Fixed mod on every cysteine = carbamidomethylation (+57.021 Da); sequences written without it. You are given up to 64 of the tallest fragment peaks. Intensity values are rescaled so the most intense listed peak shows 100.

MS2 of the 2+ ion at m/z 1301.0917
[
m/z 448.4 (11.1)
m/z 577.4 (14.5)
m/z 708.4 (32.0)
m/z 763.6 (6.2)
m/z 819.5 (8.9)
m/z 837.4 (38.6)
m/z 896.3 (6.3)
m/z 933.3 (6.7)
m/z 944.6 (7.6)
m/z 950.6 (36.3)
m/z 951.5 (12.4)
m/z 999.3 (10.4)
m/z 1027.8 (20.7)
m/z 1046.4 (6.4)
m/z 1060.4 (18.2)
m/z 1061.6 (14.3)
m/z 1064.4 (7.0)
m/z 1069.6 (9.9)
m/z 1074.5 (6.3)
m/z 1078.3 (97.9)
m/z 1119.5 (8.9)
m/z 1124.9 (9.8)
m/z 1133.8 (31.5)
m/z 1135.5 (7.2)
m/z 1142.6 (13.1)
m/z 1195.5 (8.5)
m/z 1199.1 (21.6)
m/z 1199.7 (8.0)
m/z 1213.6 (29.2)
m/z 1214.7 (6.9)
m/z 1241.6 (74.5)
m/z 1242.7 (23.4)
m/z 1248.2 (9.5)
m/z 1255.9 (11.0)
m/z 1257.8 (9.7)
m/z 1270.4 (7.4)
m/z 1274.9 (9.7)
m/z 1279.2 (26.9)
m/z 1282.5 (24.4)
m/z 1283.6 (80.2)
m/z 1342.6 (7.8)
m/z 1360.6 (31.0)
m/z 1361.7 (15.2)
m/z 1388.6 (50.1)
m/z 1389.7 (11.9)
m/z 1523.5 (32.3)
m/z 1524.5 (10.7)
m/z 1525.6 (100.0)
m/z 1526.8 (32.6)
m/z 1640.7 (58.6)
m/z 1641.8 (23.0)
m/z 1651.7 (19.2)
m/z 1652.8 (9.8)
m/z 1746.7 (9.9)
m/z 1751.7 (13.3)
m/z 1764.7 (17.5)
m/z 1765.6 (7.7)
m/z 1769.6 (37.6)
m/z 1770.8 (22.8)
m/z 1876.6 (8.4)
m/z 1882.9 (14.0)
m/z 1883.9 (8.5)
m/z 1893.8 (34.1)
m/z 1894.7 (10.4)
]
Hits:
#1 GFLETGNLEDHFYQLEMELCR (confidence 99%)
Cleavages seen: 16 of 20; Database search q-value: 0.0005; Protein: V-type proton ATPase subunit d (VMA6, P32366); Protein positions: 277-297
Assignments:
448.4	y3
577.4	y4
708.4	y5
763.6	y11^2
837.4	y6
944.6	b9-NH3
950.6	y7
951.5	y7 isotope
999.3	y15^2
1027.8	y16^2
1060.4	y8-H2O
1061.6	y8-H2O isotope
1078.3	y8 or y17^2
1142.6	y18^2
1195.5	b11-H2O
1199.1	y19^2
1213.6	b11
1214.7	b11 isotope
1241.6	y9
1242.7	y9 isotope
1342.6	b12-H2O
1360.6	b12
1361.7	b12 isotope
1388.6	y10
1389.7	y10 isotope
1523.5	b13
1524.5	b13 isotope
1525.6	y11
1526.8	y11 isotope
1640.7	y12
1641.8	y12 isotope
1651.7	b14
1652.8	b14 isotope
1746.7	b15-H2O
1751.7	y13-H2O
1764.7	b15
1765.6	b15 isotope
1769.6	y13
1770.8	y13 isotope
1882.9	y14
1883.9	y14 isotope
1893.8	b16
1894.7	b16 isotope

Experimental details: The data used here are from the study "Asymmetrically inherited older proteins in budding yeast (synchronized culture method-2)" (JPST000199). Sample from Saccharomyces cerevisiae. Sample conditions: run type: fraction series; material: mother cells; time: one synchronized cell cycle from virgin G1 cells; fraction: 3. Peptides were generated by digestion with trypsin. The measurements were made on LTQ Orbitrap. Expect fragment mass errors of up to 0.5 m/z.